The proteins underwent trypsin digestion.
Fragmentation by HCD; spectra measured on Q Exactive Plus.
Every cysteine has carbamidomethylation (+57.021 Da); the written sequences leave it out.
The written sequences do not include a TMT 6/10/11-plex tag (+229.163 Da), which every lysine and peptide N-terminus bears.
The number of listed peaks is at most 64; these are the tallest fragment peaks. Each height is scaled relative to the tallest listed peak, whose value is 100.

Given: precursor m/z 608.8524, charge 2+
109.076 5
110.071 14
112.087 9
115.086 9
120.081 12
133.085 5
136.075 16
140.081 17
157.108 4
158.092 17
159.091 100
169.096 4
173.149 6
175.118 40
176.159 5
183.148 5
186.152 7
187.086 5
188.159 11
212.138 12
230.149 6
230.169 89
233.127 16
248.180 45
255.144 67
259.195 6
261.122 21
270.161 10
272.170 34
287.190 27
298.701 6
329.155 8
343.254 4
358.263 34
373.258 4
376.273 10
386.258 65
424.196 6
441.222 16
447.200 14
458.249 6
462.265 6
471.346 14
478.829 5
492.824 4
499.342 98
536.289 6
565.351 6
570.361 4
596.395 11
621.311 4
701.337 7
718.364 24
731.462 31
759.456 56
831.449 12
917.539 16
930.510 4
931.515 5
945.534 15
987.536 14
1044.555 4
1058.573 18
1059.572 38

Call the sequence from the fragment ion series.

From precursor m/z 608.8524 and charge 2+, the neutral mass comes to 1215.690 Da.

y series read C-terminus first; origin at water plus a proton (19.018):
y1 175.118: +156.100 = R
y2 272.170: +97.052 = P
y3 458.249: +186.079 = W
y4 621.311: +163.062 = Y
y5 718.364: +97.053 = P
y6 831.449: +113.085 = L/I
y7 930.510: +99.061 = V
From: last y ion; to: whole peptide (MH+); difference: 286.19 = G with the terminal +229.16

Stepping through the b ions from the N-terminus, beginning from a proton (1.007):
b1 287.190: +286.183 = G with the terminal +229.16
b2 386.258: +99.068 = V
b3 499.342: +113.084 = L/I
b4 596.395: +97.053 = P
b5 759.456: +163.061 = Y
b6 945.534: +186.078 = W
Subtract the last b ion from the whole peptide (MH+, less water): 253.15 = a mass that would fit P + R

Peptide match GVLPYWPR; calc. mass 1215.697 Da. Caveat: nothing in these steps tells L from I.

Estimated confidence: 0.99
Peak assignments: imm. R-NH3 at 112.087; imm. Y at 136.075; y1-H2O at 157.108; y1-NH3 at 158.092; imm. W at 159.091; y1 at 175.118; cleaved tag at 230.169; PY-CO internal at 233.127; y2-NH3 at 255.144; a1 at 259.195; PY internal at 261.122; y2 at 272.170; b1 at 287.190; a2 at 358.263; b2 at 386.258; y3-NH3 at 441.222; PYW internal at 447.200; y3 at 458.249; a3 at 471.346; b3 at 499.342; b4 at 596.395; y4 at 621.311; y5-NH3 at 701.337; y5 at 718.364; a5 at 731.462; b5 at 759.456; y6 at 831.449; a6 at 917.539; y7 at 930.510; y7 M+1 at 931.515; b6 at 945.534